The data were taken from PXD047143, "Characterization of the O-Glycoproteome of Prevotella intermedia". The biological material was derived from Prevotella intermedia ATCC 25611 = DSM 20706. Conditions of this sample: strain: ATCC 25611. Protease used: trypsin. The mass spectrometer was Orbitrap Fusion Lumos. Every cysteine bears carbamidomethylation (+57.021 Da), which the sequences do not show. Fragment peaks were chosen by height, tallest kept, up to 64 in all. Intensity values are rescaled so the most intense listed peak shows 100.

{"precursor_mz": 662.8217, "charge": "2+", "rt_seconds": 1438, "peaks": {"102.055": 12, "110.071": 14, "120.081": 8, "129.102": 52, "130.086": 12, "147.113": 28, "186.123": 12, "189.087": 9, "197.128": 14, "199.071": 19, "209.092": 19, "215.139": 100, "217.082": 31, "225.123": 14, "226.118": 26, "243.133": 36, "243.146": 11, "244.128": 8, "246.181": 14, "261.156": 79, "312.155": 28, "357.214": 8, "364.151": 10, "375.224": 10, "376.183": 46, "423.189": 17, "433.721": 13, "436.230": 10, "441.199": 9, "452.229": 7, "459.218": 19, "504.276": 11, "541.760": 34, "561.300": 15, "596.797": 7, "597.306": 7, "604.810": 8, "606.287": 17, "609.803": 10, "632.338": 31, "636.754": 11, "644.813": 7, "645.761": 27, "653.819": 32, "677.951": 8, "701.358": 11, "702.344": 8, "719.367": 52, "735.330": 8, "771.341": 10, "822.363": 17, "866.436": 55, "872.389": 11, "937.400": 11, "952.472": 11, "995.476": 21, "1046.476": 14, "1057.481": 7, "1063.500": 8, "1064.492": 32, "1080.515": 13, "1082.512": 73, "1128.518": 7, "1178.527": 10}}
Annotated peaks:
a1 102.055
immonium F 120.081
y1-H2O 129.102
y1-NH3 130.086
y1 147.113
GK internal 186.123
SE-CO internal 189.087
SE-H2O internal 199.071
a2 215.139
SE internal 217.082
b2-H2O 225.123
b2 243.133
y2-H2O 243.146
y2-NH3 244.128
y2 261.156
b3-H2O 312.155
SEF internal 364.151
y3 376.183
y8++ 433.721
b4-H2O 441.199
y4 504.276
y10++ 541.760
y5 561.300
y6 632.338
precursor-H2O++ 653.819
y7-H2O 701.358
y7-NH3 702.344
y7 719.367
y8 866.436
y9 995.476
b10-H2O 1046.476
b10 1064.492
y10 1082.512
b11 1178.527
Proposed peptide: ELSEFSAGKDNK
Match confidence: 0.99
Mods: none; Monoisotopic mass: 1323.6307 Da; Precursor error: -1.4 ppm; Bond coverage: 10 of 11; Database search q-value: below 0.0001; Neutral mass: 1323.629 Da; Order not shown by the fragments: E1-L2